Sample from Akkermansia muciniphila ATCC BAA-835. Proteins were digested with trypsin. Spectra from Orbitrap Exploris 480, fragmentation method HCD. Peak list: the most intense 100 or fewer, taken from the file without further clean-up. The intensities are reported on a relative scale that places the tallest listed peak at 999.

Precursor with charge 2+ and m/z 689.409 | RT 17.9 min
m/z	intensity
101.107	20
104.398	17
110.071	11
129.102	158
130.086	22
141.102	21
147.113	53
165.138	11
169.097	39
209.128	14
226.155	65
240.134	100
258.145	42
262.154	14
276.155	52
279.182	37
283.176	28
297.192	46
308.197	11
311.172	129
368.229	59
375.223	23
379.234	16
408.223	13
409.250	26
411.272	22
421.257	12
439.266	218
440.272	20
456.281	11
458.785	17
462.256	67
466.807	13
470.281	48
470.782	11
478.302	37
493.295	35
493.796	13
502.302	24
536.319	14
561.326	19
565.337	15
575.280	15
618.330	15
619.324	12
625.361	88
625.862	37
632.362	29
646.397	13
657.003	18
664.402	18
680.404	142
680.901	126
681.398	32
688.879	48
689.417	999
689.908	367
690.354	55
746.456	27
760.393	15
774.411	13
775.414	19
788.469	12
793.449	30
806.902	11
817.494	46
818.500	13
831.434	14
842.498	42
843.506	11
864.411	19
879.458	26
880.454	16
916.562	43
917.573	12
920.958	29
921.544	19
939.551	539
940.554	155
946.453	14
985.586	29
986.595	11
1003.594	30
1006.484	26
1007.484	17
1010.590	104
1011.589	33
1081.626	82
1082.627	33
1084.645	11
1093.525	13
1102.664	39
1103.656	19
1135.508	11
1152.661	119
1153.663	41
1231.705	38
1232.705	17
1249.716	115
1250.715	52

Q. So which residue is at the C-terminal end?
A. Lysine, i.e. K.

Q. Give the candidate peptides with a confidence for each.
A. KPAAAPPIAVSVEK (very strong)

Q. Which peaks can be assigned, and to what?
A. y(1) (147.113); y(2) (276.155); y(3) (375.223); y(4) (462.256); y(5) (561.326); y(6) (632.362); y(8) (842.498); y(9) (939.551); y(9)^2 (470.281); y(10) (1010.590); y(11) (1081.626); y(12) (1152.661); y(13) (1249.716); y(13)^2 (625.361); b(2) (226.155); b(3) (297.192); b(4) (368.229); b(5) (439.266); b(6) (536.319); b(8) (746.456); b(9) (817.494); b(9)^2 (409.250); b(10) (916.562); b(10)^2 (458.785); b(11) (1003.594); b(11)^2 (502.302); b(12) (1102.664); b(13) (1231.705); y(1)-H2O (129.102); y(1)-NH3 (130.086); y(2)-H2O (258.145); y(9)-H2O (921.544); b(2)-NH3 (209.128); b(3)-H2O (279.182); b(5)-H2O (421.257); b(11)-H2O (985.586); b(11)-H2O^2 (493.295); b(12)-H2O (1084.645); a(1) (101.107); a(5) (411.272); parent-H2O^2 (680.404); int(PA-CO) (141.102); int(PA) (169.097); int(PAA) (240.134); int(PPI) (308.197); int(PAAA) (311.172); int(APPI) (379.234); int(PAAAP) (408.223); int(PPIAV) (478.302); int(PPIAVS) (565.337); b(5) isotope (440.272); y(9)^2 isotope (470.782); b(11)-H2O^2 isotope (493.796); y(13)^2 isotope (625.862); parent-H2O^2 isotope (680.901); parent-H2O^2 2nd isotope (681.398); b(9) isotope (818.500); y(8) isotope (843.506); b(10) isotope (917.573); y(9) isotope (940.554); b(11)-H2O isotope (986.595); y(10) isotope (1011.589); y(11) isotope (1082.627); y(12) isotope (1153.663); b(13) isotope (1232.705); y(13) isotope (1250.715)

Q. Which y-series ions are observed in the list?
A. y1, y2, y3, y4, y5, y6, y8, y9, y10, y11, y12 and y13.

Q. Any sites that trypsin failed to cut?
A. It has none.

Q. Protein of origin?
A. Uncharacterized protein (Amuc_1169, B2URA9), residues 28 to 41.

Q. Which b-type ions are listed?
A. b2, b3, b4, b5, b6, b8, b9, b10, b11, b12 and b13.